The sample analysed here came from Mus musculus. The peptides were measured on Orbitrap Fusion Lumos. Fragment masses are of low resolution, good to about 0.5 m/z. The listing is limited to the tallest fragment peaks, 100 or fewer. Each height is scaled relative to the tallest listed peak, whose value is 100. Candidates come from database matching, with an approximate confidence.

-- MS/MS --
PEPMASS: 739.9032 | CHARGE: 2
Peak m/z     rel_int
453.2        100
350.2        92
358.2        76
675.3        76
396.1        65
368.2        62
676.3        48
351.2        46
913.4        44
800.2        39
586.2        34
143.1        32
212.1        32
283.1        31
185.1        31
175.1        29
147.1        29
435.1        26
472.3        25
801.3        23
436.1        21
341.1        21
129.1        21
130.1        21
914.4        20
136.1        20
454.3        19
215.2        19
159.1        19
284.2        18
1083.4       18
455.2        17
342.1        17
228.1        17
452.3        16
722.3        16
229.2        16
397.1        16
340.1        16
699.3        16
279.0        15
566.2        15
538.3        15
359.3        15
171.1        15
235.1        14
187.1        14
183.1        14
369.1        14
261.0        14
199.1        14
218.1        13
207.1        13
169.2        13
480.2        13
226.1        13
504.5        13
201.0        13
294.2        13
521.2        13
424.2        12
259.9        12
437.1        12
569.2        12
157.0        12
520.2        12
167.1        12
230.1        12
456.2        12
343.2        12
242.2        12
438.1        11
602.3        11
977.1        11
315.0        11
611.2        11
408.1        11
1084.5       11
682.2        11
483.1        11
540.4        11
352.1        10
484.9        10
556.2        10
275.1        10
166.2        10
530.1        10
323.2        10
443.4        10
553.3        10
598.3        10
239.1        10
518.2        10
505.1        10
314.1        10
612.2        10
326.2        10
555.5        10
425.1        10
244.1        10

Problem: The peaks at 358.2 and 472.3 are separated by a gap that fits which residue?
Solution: Gap 114.1: asparagine (N), residue mass 114.0.

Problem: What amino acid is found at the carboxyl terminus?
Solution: Lysine (K)

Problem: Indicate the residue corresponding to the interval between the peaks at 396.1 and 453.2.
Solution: Peak-to-peak difference 57.1; matches glycine (G), residue mass 57.0.

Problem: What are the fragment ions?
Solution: 147.1 y1 +K; 261.0 y2 +N; 358.2 y3 +P; 472.3 y4 +N; 586.2 y5 +N; 699.3 y6 +L; 800.2 y7 +T; 913.4 y8 +L; 226.1 b2 +[-17.0265]-QN; 283.1 b3 +G; 396.1 b4 +I; 453.2 b5 +G; 566.2 b6 +I; 129.1 y1-H2O; 244.1 y2-NH3; 341.1 y3-NH3; 435.1 b5-H2O; 368.2 a4; 538.3 a6; 359.3 y3 13C; 397.1 b4 13C; 454.3 b5 13C; 801.3 y7 13C; 914.4 y8 13C

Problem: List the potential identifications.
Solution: [-17.0265]-QNGIGILTLNNPNK
Chance of being right: 99%

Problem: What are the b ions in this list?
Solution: b2, b3, b4, b5 and b6.

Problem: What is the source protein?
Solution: Ethylmalonyl-CoA decarboxylase (Echdc1, Q9D9V3), residues 76 to 89.